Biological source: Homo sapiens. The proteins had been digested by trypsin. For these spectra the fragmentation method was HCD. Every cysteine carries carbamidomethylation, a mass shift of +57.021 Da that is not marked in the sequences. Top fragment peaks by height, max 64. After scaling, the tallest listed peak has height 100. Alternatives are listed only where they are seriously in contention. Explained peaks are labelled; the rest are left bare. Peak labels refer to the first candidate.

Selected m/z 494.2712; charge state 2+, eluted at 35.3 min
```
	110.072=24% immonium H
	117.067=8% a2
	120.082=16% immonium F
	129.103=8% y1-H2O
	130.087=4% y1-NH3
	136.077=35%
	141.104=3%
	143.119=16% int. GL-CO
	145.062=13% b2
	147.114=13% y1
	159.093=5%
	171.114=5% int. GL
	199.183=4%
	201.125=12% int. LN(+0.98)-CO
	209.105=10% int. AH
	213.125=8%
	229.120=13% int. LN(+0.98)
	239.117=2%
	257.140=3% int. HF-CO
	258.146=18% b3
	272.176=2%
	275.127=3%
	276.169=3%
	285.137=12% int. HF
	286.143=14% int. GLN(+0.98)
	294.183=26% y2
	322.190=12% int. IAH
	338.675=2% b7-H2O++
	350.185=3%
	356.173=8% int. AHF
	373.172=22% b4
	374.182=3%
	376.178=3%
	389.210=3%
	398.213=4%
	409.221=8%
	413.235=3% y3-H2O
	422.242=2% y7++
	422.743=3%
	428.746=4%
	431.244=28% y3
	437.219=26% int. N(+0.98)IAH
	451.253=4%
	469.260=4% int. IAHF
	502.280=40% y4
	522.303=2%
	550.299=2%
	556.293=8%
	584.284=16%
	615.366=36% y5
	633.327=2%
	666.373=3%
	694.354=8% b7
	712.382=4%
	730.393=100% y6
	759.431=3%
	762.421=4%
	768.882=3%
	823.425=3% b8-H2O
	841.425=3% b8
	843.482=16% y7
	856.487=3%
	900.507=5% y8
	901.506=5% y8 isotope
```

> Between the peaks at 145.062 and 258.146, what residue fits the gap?
The match is leucine or isoleucine (L/I): gap 113.084, residue mass 113.084.

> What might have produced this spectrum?
  SGLN(+0.98)IAHFK (confidence 0.99)